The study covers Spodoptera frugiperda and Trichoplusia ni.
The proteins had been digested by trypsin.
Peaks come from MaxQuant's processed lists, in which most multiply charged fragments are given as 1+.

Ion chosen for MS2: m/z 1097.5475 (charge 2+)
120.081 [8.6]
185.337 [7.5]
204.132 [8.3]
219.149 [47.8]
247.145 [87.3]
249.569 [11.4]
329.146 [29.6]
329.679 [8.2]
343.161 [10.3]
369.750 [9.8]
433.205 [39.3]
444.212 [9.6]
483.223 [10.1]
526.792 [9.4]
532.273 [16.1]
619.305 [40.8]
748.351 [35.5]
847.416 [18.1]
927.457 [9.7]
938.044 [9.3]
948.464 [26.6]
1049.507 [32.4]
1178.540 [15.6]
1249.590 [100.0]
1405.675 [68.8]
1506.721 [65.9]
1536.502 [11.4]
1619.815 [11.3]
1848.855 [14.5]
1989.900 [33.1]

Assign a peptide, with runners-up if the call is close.
1. VFVGGDLTGVAETTVESVNDGK 0.99

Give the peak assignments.
y_2 +GK = 204.132, y_4 +ND = 433.205, y_5 +V = 532.273, y_6 +S = 619.305, y_7 +E = 748.351, y_8 +V = 847.416, y_9 +T = 948.464, y_10 +T = 1049.507, y_11 +E = 1178.540, y_12 +A = 1249.590, y_14 +GV = 1405.675, y_15 +T = 1506.721, y_16 +L = 1619.815, y_19 +GGD = 1848.855, b_2 +VF = 247.145, a_2 = 219.149, VND internal = 329.146, GGDL internal = 343.161, imm. F = 120.081